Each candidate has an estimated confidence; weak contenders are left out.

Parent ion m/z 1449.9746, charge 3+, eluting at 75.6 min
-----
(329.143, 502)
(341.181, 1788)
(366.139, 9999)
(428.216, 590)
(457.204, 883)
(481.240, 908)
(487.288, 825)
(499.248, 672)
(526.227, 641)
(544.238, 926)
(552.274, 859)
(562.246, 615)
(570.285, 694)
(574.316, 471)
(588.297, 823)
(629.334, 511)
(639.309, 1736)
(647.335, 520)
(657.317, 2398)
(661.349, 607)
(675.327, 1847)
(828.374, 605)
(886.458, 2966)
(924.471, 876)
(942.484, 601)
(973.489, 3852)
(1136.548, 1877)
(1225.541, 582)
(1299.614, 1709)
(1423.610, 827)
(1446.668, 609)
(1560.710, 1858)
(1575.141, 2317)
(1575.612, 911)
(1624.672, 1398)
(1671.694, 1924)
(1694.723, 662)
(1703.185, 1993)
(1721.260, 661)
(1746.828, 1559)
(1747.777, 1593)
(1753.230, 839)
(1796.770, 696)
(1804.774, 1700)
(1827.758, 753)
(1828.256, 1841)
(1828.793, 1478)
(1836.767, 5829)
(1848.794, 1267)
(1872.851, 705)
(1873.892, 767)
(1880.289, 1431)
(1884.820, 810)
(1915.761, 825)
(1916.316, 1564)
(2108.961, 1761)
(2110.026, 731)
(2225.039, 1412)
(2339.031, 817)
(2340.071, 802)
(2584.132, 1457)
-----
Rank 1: GISTSAASPAVGTVGMDM[Oxidation]DEDDDFSKWNFYYSPQSSPDKK selected as M+1 (prob. 0.75)
Measured neutral mass: 4346.902 Da (M+1 peak)
Explained peaks:
| m/z | ion |
|---|---|
| 1836.767 | y32++ |
| 973.489 | y9 |
| 886.458 | y8 |
| 657.317 | b8-H2O |
| 1703.185 | y29++ |
| 1136.548 | y10 |
| 1560.710 | y13 |
| 675.327 | b8 |
| 1828.256 | y32-NH3++ |
| 341.181 | b4-H2O |
| 2108.961 | y17 |
| 1299.614 | y11 |
| 1804.774 | y32-CH4SO++ |
| 1746.828 | y14 |
| 1880.289 | y33++ |
| 924.471 | b11-H2O |
| 487.288 | y4 |
| 588.297 | b7 |
| 2339.031 | y19 |
| 1827.758 | y32-H2O++ |
| 570.285 | b7-H2O |
| 499.248 | b6-H2O |
| 1694.723 | y29-NH3++ |
| 1446.668 | y12 |
| 661.349 | y6 |
| 942.484 | b11 |
| 428.216 | b5-H2O |
| 647.335 | a8 |
| 574.316 | y5 |

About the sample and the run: The sample analysed here came from Homo sapiens. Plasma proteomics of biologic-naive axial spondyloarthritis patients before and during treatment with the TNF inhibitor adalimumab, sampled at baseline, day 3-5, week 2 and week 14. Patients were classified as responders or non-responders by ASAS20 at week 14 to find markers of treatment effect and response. Experimental condition: material: depleted plasma; time: baseline; treatment: none (pre-treatment); clinical group: axial spondyloarthritis, responder. Cleaved with trypsin. Recorded on Q Exactive HF.